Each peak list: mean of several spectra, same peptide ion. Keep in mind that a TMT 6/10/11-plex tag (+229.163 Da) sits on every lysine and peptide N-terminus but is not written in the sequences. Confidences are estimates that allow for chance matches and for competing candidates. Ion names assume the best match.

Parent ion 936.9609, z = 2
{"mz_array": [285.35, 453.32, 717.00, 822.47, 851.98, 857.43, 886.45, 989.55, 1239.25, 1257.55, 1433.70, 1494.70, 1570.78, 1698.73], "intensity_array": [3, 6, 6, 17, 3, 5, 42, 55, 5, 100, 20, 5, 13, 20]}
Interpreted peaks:
1257.55: y13
1698.73: b16
857.43: a7
Possible peptides:
1. M[Oxidation]PAAPGDPAAAAAM[Oxidation]VDR (uncertain)

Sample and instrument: Origin (species): Zea mays. The spectra were recorded with CID fragmentation. Fragment tolerance: 0.5 m/z.